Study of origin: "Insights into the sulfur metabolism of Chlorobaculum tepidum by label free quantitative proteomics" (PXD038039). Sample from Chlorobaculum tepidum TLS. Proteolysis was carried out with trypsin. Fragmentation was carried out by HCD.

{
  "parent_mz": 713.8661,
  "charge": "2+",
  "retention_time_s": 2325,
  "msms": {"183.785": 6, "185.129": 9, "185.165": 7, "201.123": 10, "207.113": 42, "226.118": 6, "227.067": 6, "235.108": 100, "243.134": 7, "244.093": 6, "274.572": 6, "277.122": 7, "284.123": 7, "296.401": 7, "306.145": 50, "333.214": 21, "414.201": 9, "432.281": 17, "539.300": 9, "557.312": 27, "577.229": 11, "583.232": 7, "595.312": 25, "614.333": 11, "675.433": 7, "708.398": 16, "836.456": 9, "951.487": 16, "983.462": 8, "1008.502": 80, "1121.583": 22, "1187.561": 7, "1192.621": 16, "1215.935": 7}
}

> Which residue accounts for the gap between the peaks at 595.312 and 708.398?
The distance between the peaks is 113.086, which fits the residue mass of leucine or isoleucine (L/I), 113.084.

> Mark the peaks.
333.214 → y(3)
432.281 → y(4)
595.312 → y(5)
708.398 → y(6)
836.456 → y(7)
951.487 → y(8)
1008.502 → y(9)
1121.583 → y(10)
1192.621 → y(11)
235.108 → b(2)
306.145 → b(3)
207.113 → a(2)
185.129 → internal AL
244.093 → internal DQ
277.122 → internal IM[+31.9898]
414.201 → internal LGDQ

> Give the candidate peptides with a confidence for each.
YAALGDQIM[+31.9898]VSVK, probability 0.90

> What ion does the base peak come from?
m/z 235.108 is due to b(2), that is, the first 2 residues (YA), charge 1+.

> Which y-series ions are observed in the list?
y3, y4, y5, y6, y7, y8, y9, y10 and y11.

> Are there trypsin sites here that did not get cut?
The peptide contains none.

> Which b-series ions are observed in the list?
b2 and b3.